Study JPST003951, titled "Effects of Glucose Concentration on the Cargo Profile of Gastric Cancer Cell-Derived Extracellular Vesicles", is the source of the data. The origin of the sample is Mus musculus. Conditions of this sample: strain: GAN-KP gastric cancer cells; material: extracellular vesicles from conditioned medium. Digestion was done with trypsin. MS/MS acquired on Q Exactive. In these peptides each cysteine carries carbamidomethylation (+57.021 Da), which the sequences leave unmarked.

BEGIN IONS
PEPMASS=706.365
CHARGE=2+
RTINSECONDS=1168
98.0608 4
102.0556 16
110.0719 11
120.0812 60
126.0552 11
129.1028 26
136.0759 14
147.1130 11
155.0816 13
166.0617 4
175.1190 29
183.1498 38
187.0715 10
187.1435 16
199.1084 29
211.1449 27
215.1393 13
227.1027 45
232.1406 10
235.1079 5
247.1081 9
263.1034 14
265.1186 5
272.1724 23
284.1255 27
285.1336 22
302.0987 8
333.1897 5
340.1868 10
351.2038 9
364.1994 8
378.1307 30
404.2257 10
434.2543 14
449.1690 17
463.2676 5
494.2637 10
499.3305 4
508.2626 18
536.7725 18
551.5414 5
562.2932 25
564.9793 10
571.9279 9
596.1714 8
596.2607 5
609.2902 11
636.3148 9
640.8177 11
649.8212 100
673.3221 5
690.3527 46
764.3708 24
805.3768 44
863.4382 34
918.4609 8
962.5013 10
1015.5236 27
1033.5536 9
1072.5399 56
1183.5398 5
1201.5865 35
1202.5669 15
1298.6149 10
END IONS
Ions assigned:
y_1	175.1190
y_2	232.1406
y_3	333.1897
y_4	404.2257
y_6	562.2932
y_7	690.3527
y_8	805.3768
y_9	918.4609
y_10	1015.5236
y_10++	508.2626
y_11	1072.5399
y_11++	536.7725
y_12	1201.5865
y_13++	649.8212
b_2	211.1449
b_3	340.1868
b_5	494.2637
y_7-NH3	673.3221
y_13-H2O++	640.8177
a_2	183.1498
int(GP)	155.0816
int(EG)	187.0715
int(PE-CO)	199.1084
int(PE)	227.1027
int(PEG)	284.1255
int(PEGPID)	609.2902
imm(E)	102.0556
Possible peptides:
1. IPEGPIDQGTATGR | near certain, 99%
PTMs: none
Share of listed intensity explained: 58%
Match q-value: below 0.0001
From protein: Alpha-(1,6)-fucosyltransferase (Fut8, Q9WTS2)
Residues: 69-82
Protein's organism: Mus musculus
Order not fixed by the main ion series: G9-T10